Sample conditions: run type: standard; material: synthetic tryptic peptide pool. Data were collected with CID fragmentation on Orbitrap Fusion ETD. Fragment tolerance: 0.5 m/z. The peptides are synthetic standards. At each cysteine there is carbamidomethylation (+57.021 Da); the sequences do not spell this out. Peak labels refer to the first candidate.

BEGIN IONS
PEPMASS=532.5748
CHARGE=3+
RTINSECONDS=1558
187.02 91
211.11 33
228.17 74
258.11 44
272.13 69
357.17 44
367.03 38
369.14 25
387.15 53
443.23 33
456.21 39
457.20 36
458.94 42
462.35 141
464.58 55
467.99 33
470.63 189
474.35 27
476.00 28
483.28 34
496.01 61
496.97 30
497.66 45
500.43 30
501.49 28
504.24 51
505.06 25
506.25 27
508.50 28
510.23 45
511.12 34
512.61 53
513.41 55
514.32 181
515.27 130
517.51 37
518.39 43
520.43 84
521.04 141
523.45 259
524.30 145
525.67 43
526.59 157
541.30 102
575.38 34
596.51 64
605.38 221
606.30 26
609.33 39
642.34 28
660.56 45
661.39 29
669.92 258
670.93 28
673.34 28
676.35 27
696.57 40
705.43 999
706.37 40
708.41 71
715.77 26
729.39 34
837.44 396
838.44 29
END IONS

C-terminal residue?
Phenylalanine (F).

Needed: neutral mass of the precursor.
The calculation (m/z − 1.00728) × 3 returns 1594.703 Da.

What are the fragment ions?
b(2) 187.02 | b(3) 258.11 | b(4) 387.15 | y(8)++ 462.35 | y(13)+++ 470.63 | y(10)++ 541.30 | y(11)++ 605.38 | y(12)++ 669.92 | b(7) 673.34 | y(13)++ 705.43 | y(6) 729.39

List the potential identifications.
GEAEQSAGHPSEHLF, probability 0.99